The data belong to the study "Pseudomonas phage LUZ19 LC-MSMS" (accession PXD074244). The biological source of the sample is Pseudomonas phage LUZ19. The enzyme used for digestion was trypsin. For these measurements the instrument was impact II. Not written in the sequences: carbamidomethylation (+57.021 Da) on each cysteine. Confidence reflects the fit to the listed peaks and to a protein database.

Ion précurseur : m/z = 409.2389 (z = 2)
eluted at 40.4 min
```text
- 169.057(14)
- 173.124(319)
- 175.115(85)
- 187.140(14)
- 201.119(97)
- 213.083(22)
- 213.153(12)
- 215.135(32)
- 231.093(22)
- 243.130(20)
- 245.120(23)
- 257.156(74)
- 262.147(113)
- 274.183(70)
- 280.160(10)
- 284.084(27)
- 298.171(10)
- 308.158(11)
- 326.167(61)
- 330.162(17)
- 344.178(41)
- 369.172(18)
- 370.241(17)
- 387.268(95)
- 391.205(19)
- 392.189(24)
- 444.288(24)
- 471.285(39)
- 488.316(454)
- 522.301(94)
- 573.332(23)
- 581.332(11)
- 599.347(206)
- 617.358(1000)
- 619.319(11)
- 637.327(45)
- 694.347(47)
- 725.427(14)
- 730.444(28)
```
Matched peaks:
y1 175.115
y2 274.183
y3 387.268
y4 488.316
y5 617.358
y6 730.444
b2 201.119
b3 330.162
y2-NH3 257.156
y3-NH3 370.241
y4-NH3 471.285
y5-H2O 599.347
a2 173.124
TI internal 215.135
LE internal 243.130
LET-H2O internal 326.167
LET internal 344.178
Likeliest peptide: SLETIVR (very strong)
Modifications: none
Share of listed intensity explained: 81%
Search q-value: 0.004
From protein: Internal virion protein (gp37, A9J7C5)
Neutral mass: 816.463 Da
Peptide ends: one end was not made by the enzyme
Stretches of unproven order: none